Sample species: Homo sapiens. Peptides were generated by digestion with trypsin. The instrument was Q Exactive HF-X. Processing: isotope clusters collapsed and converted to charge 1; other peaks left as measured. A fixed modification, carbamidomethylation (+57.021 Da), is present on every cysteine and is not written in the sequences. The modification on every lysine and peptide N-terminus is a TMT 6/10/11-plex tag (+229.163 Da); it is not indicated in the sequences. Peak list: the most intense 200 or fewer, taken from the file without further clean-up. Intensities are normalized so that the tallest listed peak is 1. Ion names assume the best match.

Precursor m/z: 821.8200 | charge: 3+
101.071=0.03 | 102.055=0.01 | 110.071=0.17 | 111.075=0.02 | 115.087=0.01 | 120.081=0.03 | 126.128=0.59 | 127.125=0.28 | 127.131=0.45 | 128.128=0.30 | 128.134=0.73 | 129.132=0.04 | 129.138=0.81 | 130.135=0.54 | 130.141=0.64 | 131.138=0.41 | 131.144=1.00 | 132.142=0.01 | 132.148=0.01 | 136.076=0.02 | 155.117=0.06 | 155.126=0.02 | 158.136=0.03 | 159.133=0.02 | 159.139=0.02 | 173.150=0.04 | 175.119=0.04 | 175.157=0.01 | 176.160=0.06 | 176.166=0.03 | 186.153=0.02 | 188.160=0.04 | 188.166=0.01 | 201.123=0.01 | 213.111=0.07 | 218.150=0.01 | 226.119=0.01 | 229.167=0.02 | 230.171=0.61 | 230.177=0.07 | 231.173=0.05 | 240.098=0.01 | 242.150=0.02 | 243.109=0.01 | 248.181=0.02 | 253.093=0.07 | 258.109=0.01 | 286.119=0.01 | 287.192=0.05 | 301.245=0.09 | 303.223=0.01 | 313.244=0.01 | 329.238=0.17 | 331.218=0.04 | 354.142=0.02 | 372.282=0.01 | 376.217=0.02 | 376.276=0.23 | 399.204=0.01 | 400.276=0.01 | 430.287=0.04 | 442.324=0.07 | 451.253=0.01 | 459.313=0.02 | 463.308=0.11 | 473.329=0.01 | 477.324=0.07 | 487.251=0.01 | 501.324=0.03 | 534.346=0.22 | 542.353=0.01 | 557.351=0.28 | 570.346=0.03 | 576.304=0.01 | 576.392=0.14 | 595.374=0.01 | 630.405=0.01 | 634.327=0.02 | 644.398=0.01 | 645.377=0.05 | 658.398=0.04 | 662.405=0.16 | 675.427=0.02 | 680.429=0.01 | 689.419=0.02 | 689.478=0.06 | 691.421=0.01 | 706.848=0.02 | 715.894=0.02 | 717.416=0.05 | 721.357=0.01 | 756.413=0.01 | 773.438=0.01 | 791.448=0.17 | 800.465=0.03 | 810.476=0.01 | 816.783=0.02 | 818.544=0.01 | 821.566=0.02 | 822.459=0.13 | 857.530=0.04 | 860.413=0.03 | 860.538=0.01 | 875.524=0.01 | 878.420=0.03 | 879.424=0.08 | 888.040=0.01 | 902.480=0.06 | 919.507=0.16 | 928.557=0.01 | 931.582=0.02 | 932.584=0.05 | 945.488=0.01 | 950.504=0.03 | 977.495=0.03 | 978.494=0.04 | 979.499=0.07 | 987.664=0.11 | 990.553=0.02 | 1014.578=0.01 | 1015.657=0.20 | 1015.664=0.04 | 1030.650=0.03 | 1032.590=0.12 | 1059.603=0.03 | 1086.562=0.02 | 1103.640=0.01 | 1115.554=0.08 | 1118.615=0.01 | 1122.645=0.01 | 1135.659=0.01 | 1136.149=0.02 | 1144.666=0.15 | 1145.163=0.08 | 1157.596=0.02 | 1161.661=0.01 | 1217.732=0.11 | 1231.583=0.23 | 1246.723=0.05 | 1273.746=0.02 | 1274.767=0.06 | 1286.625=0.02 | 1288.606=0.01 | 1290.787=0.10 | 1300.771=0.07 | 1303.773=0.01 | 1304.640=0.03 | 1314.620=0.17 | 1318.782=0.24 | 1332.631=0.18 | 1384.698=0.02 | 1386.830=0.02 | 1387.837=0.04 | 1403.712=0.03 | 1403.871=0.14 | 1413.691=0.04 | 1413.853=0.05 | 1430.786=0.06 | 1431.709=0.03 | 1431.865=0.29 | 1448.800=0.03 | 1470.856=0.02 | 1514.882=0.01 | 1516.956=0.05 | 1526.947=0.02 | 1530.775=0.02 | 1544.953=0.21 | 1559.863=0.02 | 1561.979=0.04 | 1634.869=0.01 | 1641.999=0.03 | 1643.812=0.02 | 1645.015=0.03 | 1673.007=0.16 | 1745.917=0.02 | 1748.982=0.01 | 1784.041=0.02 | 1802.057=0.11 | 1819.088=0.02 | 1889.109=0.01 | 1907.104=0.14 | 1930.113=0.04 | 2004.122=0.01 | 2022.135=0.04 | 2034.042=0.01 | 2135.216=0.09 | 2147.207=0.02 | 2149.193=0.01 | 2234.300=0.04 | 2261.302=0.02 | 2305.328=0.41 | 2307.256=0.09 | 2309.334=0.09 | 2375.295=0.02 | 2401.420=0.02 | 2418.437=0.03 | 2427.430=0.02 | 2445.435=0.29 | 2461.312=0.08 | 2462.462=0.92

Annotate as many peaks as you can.
y(1) 376.276
y(2) 477.324
y(3) 534.346
y(4) 662.405
y(5) 791.448
y(6) 919.507
y(7) 1032.590
y(9) 1246.723
y(10) 1448.800
y(12) 1907.104
y(13) 2022.135
y(14) 2135.216
b(1) 329.238
b(2) 442.324
b(3) 557.351
b(4) 658.398
b(5) 1015.657
b(6) 1217.732
b(7) 1318.782
b(8) 1431.865
b(9) 1544.953
b(10) 1673.007
b(11) 1802.057
b(12) 1930.113
y(2)-H2O 459.313
y(4)-H2O 644.398
y(4)-NH3 645.377
y(5)-H2O 773.438
y(6)-NH3 902.480
y(6)-H2O++ 451.253
y(7)-H2O 1014.578
y(10)-H2O 1430.786
y(10)-H2O++ 715.894
y(12)-H2O 1889.109
y(13)-H2O 2004.122
y(14)-NH3++ 1059.603
b(7)-H2O 1300.771
b(8)-H2O 1413.853
b(9)-H2O 1526.947
b(11)-H2O 1784.041
a(1) 301.245
a(4) 630.405
a(5) 987.664
a(7) 1290.787
a(8) 1403.871
a(9) 1516.956
a(10) 1645.015
imm Q 101.071
imm E 102.055
cleaved tag 230.171
tag reporter 126.128
tag reporter 127.125
tag reporter 127.131
tag reporter 128.128
tag reporter 128.134
tag reporter 129.132
tag reporter 129.138
tag reporter 130.135
tag reporter 130.141
tag reporter 131.138
tag reporter 131.144
tag reporter isotope 132.142
tag reporter isotope 132.148
cleaved tag isotope 231.173

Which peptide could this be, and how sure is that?
VLDTKW(+15.99)TLLQEQGTK
Confidence in the match: good